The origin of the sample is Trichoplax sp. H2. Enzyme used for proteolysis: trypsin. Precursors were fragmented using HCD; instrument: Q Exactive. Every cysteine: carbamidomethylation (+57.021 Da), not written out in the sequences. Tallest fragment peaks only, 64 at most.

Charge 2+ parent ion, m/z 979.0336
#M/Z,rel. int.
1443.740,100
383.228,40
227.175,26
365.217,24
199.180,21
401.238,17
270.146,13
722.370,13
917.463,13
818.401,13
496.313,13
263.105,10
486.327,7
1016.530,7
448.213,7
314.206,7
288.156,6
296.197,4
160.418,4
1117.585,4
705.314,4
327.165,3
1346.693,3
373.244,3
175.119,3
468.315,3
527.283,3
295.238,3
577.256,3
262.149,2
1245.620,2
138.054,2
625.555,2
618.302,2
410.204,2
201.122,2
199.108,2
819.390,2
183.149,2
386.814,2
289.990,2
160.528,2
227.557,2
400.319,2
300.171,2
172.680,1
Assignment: IISSIPTQTVVLQEGESR (confidence 0.99)
Modified residues: none
Elemental formula: C84H145N23O30
Precursor mass error: -0.1 ppm
Explained intensity: 82%
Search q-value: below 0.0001
Protein: Ig-like domain-containing protein (TRIADDRAFT_55979, B3RTM6)
Location: 423-440
Neutral mass: 1956.053 Da
Order taken from the database: G15-E16
Identified fragments: y1 = 175.12; internal-PT = 199.11; a2 = 199.18; internal-IS = 201.12; b2 = 227.18; y2 = 262.15; internal-ISS-H2O = 270.15; internal-ISS = 288.16; b3-H2O = 296.20; b3 = 314.21; internal-PTQ = 327.17; a4 = 373.24; b4-H2O = 383.23; b4 = 401.24; y4 = 448.21; b5-H2O = 496.31; internal-PTQTV = 527.28; y5 = 577.26; y6 = 705.31; y13²⁺ = 722.37; y7 = 818.40; y8 = 917.46; y9 = 1016.53; y10 = 1117.59; y11 = 1245.62; y12 = 1346.69; y13 = 1443.74